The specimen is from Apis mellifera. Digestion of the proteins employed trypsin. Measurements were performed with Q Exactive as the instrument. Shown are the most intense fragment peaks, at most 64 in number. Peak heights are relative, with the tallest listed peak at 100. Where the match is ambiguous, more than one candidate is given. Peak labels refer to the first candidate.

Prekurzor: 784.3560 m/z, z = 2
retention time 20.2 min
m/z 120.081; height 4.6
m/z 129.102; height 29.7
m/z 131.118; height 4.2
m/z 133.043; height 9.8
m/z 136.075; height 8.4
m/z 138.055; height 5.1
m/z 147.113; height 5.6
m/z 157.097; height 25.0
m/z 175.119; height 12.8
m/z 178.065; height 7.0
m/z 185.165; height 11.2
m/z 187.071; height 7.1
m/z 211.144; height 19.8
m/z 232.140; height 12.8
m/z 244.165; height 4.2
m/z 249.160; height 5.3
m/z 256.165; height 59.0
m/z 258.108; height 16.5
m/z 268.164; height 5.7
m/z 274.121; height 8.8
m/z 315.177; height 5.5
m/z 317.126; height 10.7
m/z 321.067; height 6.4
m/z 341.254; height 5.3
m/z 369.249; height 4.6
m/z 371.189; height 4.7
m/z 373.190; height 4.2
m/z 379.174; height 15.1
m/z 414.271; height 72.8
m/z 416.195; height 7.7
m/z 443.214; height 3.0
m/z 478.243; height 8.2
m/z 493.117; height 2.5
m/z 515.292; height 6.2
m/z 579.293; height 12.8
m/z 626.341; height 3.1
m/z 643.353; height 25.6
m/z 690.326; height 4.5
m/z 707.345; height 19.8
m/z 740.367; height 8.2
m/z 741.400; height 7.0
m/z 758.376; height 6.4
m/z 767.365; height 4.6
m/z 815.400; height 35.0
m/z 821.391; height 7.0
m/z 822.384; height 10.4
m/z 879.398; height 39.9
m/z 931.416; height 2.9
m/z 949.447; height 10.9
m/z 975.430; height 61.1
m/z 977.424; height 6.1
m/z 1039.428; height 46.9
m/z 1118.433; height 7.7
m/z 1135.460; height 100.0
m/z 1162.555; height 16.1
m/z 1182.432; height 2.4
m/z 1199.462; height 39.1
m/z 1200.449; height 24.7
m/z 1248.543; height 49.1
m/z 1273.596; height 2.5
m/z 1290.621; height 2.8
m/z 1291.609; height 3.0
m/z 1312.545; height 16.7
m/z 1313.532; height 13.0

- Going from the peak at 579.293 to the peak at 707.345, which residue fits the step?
  gap=128.052; residue=glutamine (Q); residue mass=128.059

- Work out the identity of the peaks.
  - y1+ +R, 175.12
- y2+ +G, 232.14
- y3+ +M[Oxidation], 379.17
- y4+ +V, 478.24
- y5+ +T, 579.29
- y6+ +Q, 707.35
- y7+ +D, 822.38
- y8+ +G, 879.40
- y9+ +C[Carbamidomethyl], 1039.43
- y10+ +C[Carbamidomethyl], 1199.46
- y11+ +I, 1312.55
- b2+ +GV, 157.10
- b3+ +V, 256.17
- b4+ +I, 369.25
- y3-CH4SO+, 315.18
- y5-CH4SO+, 515.29
- y6-CH4SO+, 643.35
- y6-NH3+, 690.33
- y7-CH4SO+, 758.38
- y8-CH4SO+, 815.40
- y9-CH4SO+, 975.43
- y10-CH4SO+, 1135.46
- y10-NH3+, 1182.43
- y11-CH4SO+, 1248.54
- a2+, 129.10
- a4+, 341.25
- int VIC[Carbamidomethyl], 373.19
- int C[Carbamidomethyl]C[Carbamidomethyl]GD, 493.12
- immonium C(cam), 133.04

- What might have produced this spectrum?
  * GVVIC[Carbamidomethyl]C[Carbamidomethyl]GDQTVM[Oxidation]GR (99%)